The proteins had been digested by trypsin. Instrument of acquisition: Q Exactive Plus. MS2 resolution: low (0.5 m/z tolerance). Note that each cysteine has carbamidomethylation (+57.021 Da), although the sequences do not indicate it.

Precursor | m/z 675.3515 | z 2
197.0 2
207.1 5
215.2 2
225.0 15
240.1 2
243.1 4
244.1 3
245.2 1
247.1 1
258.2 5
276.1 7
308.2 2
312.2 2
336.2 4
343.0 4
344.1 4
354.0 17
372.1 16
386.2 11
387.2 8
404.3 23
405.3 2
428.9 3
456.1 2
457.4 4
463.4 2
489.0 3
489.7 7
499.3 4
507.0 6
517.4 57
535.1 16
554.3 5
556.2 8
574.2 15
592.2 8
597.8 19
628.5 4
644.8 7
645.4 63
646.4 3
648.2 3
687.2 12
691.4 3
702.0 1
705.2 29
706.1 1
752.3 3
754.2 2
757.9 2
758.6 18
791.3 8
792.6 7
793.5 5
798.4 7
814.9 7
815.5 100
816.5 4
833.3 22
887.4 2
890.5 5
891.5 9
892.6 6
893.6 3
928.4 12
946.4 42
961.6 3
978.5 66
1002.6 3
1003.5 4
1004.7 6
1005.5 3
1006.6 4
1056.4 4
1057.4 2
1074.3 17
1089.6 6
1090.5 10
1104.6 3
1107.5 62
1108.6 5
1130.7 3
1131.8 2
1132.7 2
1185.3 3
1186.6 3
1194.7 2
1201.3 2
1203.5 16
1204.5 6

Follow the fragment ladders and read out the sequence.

The precursor, m/z 675.3515 with charge state 2+, has neutral mass 1348.688 Da.

y series from the C-terminal end, starting value H2O + H+ (19.018):
y2 276.1: +257.1 = a mass that would fit A + W, or C(+57.02) + P, or E + K/Q, or R + T
y3 404.3: +128.2 = K/Q
y4 517.4: +113.1 = L/I
y5 645.4: +128.0 = K/Q
y6 758.6: +113.2 = L/I
y7 815.5: +56.9 = G
y8 978.5: +163.0 = Y
y9 1107.5: +129.0 = E
y10 1194.7: +87.2 = S
Remainder from the last y ion to MH+: 155.0 = a gap, left open

b series, N-terminal end first, starting from the mass of a proton (1.007):
b2 243.1: +242.1 = a mass that would fit E + L/I, or K/Q + N
b3 372.1: +129.0 = E
b4 535.1: +163.0 = Y
b5 592.2: +57.1 = G
b6 705.2: +113.0 = L/I
b7 833.3: +128.1 = K/Q
b8 946.4: +113.1 = L/I
b9 1074.3: +127.9 = K/Q
b10 1203.5: +129.2 = E
Interval from the last b ion to the full peptide (MH+ less H2O): 128.2 = K/Q

That gives [gap 155.0]SEYGL(K/Q)L(K/Q)E(K/Q); these steps do not settle the rest. Each L may be isoleucine.

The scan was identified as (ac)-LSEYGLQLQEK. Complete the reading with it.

155.0 Da is (ac)-L, whose residues add up to 155.095.
The whole peptide comes to 1348.687 Da, against 1348.688 measured.

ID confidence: 85%
Peak identities: 225.0: b2-H2O | 243.1: b2 | 276.1: y2 | 344.1: a3 | 354.0: b3-H2O | 372.1: b3 | 386.2: y3-H2O | 404.3: y3 | 405.3: y3 M+1 | 489.7: y8^2 | 499.3: y4-H2O | 517.4: y4 | 535.1: b4 | 554.3: y9^2 | 574.2: b5-H2O | 592.2: b5 | 597.8: y10^2 | 645.4: y5 | 646.4: y5 M+1 | 687.2: b6-H2O | 705.2: b6 | 706.1: b6 M+1 | 758.6: y6 | 798.4: y7-NH3 | 815.5: y7 | 816.5: y7 M+1 | 833.3: b7 | 928.4: b8-H2O | 946.4: b8 | 978.5: y8 | 1056.4: b9-H2O | 1074.3: b9 | 1089.6: y9-H2O | 1090.5: y9-NH3 | 1107.5: y9 | 1108.6: y9 M+1 | 1186.6: b10-NH3 | 1194.7: y10 | 1203.5: b10 | 1204.5: b10 M+1